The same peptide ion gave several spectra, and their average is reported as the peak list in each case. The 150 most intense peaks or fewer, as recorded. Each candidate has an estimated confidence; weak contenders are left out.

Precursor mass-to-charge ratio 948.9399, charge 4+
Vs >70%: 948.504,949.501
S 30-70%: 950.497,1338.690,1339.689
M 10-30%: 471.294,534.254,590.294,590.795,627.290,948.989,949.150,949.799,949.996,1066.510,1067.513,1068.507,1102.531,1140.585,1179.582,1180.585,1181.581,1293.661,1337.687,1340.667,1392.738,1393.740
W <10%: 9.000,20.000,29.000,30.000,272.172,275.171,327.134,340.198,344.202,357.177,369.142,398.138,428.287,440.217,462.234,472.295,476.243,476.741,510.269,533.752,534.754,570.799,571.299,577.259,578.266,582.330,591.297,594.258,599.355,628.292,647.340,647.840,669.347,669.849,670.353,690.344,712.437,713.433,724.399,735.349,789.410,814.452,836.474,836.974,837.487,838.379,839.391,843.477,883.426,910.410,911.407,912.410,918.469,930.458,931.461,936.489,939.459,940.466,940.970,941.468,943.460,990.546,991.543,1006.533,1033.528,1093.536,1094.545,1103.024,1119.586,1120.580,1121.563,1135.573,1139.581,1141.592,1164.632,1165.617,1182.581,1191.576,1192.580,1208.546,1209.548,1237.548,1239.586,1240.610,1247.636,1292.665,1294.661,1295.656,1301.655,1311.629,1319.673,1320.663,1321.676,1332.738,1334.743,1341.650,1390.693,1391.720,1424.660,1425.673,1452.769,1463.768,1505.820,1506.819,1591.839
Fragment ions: 275.171 y3, 471.294 y5, 599.355 y6, 712.437 y7, 843.477 y8, 990.546 y9, 1119.586 y10, 1247.636 y11, 398.138 b3, 594.258 b5, 582.330 y6-NH3, 472.295 y5+i, 713.433 y7+i, 991.543 y9+i, 1120.580 y10+i
Plausible peptides:
* YSM(+15.99)PVPM(+15.99)MNIIN(+0.98)GGEHADNNVDIQEFMIQPVGAK | low, 50%
* YSM(+15.99)PVPM(+15.99)MN(+0.98)IINGGEHADNNVDIQEFMIQPVGAK | very low, 10%
* YSM(+15.99)PVPMM(+15.99)N(+0.98)IINGGEHADNNVDIQEFMIQPVGAK | very low, 10%
* YSM(+15.99)PVPM(+15.99)MNIINGGEHADNN(+0.98)VDIQEFMIQPVGAK | very low, 10%
* none of these | very low, 20%

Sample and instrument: The material is from Escherichia coli. The peptide ions were fragmented by HCD.